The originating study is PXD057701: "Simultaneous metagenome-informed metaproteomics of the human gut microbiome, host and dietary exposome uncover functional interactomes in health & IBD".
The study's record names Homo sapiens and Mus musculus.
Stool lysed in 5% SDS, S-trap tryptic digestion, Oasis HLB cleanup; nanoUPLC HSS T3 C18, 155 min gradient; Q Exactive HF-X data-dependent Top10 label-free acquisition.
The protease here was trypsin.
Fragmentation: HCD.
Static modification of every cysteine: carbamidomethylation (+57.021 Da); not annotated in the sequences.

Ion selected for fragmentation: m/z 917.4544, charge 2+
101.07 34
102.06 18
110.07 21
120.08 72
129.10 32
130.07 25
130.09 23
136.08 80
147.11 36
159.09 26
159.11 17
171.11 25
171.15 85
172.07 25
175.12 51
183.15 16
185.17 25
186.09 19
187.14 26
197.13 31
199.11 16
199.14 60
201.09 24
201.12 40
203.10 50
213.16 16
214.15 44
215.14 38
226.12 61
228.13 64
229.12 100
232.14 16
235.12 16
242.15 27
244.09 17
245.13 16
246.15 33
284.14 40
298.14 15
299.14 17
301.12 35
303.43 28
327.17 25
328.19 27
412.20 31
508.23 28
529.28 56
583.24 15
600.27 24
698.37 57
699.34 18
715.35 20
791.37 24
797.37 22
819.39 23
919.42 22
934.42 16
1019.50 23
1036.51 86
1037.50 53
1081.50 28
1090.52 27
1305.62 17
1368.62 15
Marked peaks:
* 246.15 = y2+ +QV
* 529.28 = y4+ +PW
* 715.35 = y5+ +W
* 1036.51 = y8+ +PHS
* 199.14 = b2+ +VV
* 699.34 = b7+
* 1305.62 = b12+
* 228.13 = y2-H2O+
* 229.12 = y2-NH3+
* 171.15 = a2+
* 301.12 = internal-NGE
* 412.20 = internal-PWQ
* 508.23 = internal-PHSW
* 791.37 = internal-PHSWPW
* 101.07 = Imm-Q
* 102.06 = Imm-E
* 110.07 = Imm-H
* 159.09 = Imm-W
Assignment: VVNGEEAVPHSWPWQV, fairly confident
Formula: C85H120N22O24; Calculated monoisotopic mass: 1832.8846 Da; Error: +5.3 ppm; Intensity explained: 36%; Bond coverage: 6 of 15; Observed mass: 1832.894 Da; Stretches of unproven order: N3-A7, P9-S11, P13-W14, Q15-V16